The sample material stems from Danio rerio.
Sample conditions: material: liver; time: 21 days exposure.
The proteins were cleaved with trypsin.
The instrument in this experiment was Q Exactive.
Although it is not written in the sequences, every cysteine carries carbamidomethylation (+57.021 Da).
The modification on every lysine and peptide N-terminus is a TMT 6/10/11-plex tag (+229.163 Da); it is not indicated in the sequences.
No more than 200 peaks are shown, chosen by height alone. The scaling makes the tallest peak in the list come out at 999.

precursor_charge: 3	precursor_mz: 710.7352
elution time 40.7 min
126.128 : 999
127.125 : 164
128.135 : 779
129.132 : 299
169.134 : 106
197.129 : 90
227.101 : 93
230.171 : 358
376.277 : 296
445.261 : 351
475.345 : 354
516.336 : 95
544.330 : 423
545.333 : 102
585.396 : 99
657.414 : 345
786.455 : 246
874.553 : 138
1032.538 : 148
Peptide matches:
1. GASVIENCPVTGIQVK	90%
Modifications: only the fixed ones
Theoretical neutral mass: 2129.1920 Da
Error: -3.9 ppm
Matched intensity: 96%
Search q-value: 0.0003
Species: Danio rerio
Neutral mass: 2129.184 Da
Identified fragments: 376.277 -> y1 | 475.345 -> y2 | 874.553 -> y6 | 445.261 -> b3 | 544.330 -> b4 | 657.414 -> b5 | 786.455 -> b6 | 585.396 -> y3-H2O | 516.336 -> a4 | 169.134 -> internal PV-CO | 197.129 -> internal PV | 230.171 -> cleaved tag | 126.128 -> reporter | 127.125 -> reporter | 128.135 -> reporter | 129.132 -> reporter | 545.333 -> b4+i